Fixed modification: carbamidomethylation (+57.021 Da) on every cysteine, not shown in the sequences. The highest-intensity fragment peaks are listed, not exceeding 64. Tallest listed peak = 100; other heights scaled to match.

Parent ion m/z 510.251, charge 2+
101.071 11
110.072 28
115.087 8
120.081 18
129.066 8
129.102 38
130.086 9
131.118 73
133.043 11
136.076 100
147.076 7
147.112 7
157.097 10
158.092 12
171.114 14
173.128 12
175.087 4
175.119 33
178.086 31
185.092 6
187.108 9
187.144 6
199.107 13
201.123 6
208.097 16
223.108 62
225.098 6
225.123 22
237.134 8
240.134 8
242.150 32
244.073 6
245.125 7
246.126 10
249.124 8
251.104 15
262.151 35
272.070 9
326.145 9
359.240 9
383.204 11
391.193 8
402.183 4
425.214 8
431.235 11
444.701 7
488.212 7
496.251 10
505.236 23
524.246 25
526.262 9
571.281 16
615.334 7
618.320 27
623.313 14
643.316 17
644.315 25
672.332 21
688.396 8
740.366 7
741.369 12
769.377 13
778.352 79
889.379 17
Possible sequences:
1. LQCLNESR | 99%
Theoretical neutral mass: 1018.4866 Da
Share of listed intensity explained: 30%
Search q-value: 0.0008
Species: Homo sapiens
Measured neutral mass: 1018.487 Da
Order taken from the database: L1-Q2
Ion assignments:
101.07  imm. Q
133.04  imm. C(cam)
158.09  y1-NH3
175.12  y1
225.12  b2-NH3
242.15  b2
245.13  y2-NH3
262.15  y2
391.19  y3
402.18  b3
444.70  y7-H2O++
488.21  y4-NH3
505.24  y4
618.32  y5
778.35  y6
889.38  y7-NH3

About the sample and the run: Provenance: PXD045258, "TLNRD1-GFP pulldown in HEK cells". The sample analysed here came from Homo sapiens. Conditions of this sample: strain: HEK293T; material: cell lysate; genotype: transient expression of GFP-TLNRD1; treatment: GFP-TLNRD1 bait; medium: DMEM with 10% fetal bovine serum; extract: GFP-Trap pulldown. The protease here was trypsin. Instrument used: Orbitrap Fusion Lumos. Fragmentation used: HCD.